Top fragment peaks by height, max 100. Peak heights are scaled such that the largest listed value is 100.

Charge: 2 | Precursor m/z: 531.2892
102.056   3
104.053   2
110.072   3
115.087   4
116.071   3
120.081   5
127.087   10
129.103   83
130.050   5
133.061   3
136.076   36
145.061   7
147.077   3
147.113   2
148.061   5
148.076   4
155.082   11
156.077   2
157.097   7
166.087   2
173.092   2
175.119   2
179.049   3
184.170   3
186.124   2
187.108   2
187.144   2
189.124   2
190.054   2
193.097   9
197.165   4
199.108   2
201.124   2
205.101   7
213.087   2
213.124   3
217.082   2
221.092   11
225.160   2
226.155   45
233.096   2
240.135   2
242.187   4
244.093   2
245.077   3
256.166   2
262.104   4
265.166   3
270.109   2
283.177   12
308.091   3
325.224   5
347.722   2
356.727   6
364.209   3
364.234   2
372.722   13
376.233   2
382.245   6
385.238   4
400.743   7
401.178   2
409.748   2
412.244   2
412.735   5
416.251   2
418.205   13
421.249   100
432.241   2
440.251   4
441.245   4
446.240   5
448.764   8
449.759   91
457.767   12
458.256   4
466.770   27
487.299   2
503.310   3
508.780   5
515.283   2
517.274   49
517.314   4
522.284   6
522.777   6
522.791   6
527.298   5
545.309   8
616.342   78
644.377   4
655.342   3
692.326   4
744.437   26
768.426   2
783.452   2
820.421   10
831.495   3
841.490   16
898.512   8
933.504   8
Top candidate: YGPKVVRNE
Confidence in the match: 99%
Theoretical neutral mass: 1060.5665 Da; Error: -2.5 ppm; Share of listed intensity explained: 69%; Taxon: Mus musculus; Order not fixed by the main ion series: none
Peak labels: y7 2+ at 421.249, y8 2+ at 449.759, y5 at 616.342, y4 at 517.274, internal-PK at 226.155, imm. Y at 136.076, y6 at 744.437, y7 at 841.490, y6 2+ at 372.722, y3 at 418.205, internal-GPK at 283.177, b8 2+ at 457.767, b2 at 221.092, internal-GP at 155.082, internal-GP-CO at 127.087, a2 at 193.097, y8 at 898.512, b8-H2O 2+ at 448.764, b5 at 545.309, b7 2+ at 400.743, prec-H2O 2+ iso1 at 522.791, internal-GPKV at 382.245, prec-NH3 2+ at 522.777, prec-H2O 2+ at 522.284, internal-PKV at 325.224, y1-H2O at 130.050, y1 at 148.061, y7-NH3 2+ at 412.735, b5-H2O at 527.298, b4 at 446.240, y2 at 262.104, y8-NH3 2+ at 441.245, a5 at 517.314, b6 at 644.377, y2-NH3 at 245.077, imm. E at 102.056, y6-NH3 2+ at 364.209, y2-H2O at 244.093, y3-NH3 at 401.178, y7-H2O 2+ at 412.244, b7-NH3 at 783.452

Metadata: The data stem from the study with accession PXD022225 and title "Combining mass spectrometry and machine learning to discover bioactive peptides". The sample was sourced from Mus musculus. Heat-stabilized tissue extracted with 0.5% acetic acid or 6 M urea, 10 kDa MWCO filtration, C8 StageTips, no reduction/alkylation; nano-LC C18 160 min gradient on Q Exactive/QE HF, top6 HCD DDA. The spectra come from peptides that were not subjected to protease digestion. The peptide ions were fragmented by HCD.